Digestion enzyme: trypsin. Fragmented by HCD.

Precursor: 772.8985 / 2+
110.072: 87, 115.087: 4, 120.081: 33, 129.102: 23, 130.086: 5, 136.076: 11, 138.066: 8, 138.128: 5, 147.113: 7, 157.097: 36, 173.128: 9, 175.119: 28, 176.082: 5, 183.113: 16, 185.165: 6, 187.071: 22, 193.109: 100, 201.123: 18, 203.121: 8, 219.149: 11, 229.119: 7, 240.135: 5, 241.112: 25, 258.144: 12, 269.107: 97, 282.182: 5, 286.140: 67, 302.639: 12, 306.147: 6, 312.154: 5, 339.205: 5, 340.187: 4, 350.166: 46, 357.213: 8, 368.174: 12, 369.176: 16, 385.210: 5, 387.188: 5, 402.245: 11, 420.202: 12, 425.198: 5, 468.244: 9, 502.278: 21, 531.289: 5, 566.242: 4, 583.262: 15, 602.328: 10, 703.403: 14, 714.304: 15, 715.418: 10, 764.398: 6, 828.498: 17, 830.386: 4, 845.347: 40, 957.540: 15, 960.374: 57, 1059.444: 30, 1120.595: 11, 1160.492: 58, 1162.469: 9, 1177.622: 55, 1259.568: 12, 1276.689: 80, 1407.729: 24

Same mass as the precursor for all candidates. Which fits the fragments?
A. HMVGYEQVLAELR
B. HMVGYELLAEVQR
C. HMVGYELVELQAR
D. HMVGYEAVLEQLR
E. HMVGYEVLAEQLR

Answer: B
Tally of matched b and y ions: 11 for A, 15 for B, 12 for C, 10 for D and 10 for E.

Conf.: secure, 99%
Explained peaks:
- Imm-H, 110.072
- Imm-Y, 136.076
- y1, 175.119
- EV-CO internal, 201.123
- EV internal, 229.119
- a2, 241.112
- b2, 269.107
- a3, 340.187
- b3-H2O, 350.166
- b3, 368.174
- y3, 402.245
- b4, 425.198
- y4, 531.289
- y5, 602.328
- y6, 715.418
- parent-NH3++, 764.398
- y7, 828.498
- b7, 830.386
- y8, 957.540
- y9, 1120.595
- y10, 1177.622
- y11, 1276.689
- y12, 1407.729
Looks chimeric with: VGEVTVDMMYGGMR (2+), giving b2 157.097, b3 286.140, b4 385.210, y4 420.202, y5 583.262, y6 714.304, y7 845.347, y8 960.374, y9 1059.444, y10 1160.492